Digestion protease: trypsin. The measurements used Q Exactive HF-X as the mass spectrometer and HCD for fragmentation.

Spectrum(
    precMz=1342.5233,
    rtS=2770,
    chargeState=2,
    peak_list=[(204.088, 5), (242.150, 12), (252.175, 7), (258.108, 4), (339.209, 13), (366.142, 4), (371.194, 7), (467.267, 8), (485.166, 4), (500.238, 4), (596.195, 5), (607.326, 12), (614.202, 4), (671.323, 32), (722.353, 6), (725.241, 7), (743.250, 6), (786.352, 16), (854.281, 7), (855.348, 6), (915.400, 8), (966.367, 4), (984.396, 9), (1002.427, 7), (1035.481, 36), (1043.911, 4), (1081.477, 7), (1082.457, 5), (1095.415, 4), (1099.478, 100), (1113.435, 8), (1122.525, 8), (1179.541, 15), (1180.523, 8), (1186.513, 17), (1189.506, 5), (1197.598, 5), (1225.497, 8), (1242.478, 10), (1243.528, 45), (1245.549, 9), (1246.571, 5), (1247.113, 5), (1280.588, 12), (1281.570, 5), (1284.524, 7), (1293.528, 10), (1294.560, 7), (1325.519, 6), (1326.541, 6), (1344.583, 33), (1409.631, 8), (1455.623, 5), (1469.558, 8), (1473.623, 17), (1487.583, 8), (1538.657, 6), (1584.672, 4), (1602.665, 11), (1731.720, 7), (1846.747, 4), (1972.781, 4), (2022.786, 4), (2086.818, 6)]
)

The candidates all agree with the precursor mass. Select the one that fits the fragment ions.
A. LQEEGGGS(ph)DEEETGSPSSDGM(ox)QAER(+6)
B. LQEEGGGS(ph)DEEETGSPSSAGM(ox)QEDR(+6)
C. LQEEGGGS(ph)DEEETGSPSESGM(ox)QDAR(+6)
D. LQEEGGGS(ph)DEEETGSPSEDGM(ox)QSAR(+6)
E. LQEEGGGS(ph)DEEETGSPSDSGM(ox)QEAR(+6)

D - LQEEGGGS(ph)DEEETGSPSEDGM(ox)QSAR(+6). The counts of b and y ions that match are 13 for A, 13 for B, 15 for C, 18 for D and 14 for E.

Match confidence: 90%
Fragment matches: [(242.150, "b2"), (252.175, "y2"), (258.108, "internal QE"), (339.209, "y3"), (371.194, "b3"), (467.267, "y4"), (500.238, "b4"), (607.326, "y6-CH4SO"), (671.323, "y6"), (722.353, "y7-CH4SO"), (786.352, "y7"), (855.348, "b9-H3PO4"), (915.400, "y8"), (984.396, "b10-H3PO4"), (1002.427, "y9"), (1035.481, "y10-CH4SO"), (1043.911, "y21-H3PO4(2+)"), (1081.477, "y10-H2O"), (1082.457, "y10-NH3"), (1099.478, "y10"), (1113.435, "b11-H3PO4"), (1179.541, "y12-CH4SO"), (1186.513, "y11"), (1242.478, "b12-H3PO4"), (1243.528, "y12"), (1280.588, "y13-CH4SO"), (1293.528, "parent-H3PO4(2+)"), (1344.583, "y13"), (1409.631, "y14-CH4SO"), (1455.623, "y14-H2O"), (1473.623, "y14"), (1487.583, "b15-H3PO4"), (1584.672, "y15-H2O"), (1602.665, "y15"), (1731.720, "y16"), (1846.747, "y17"), (2086.818, "y21-H3PO4")]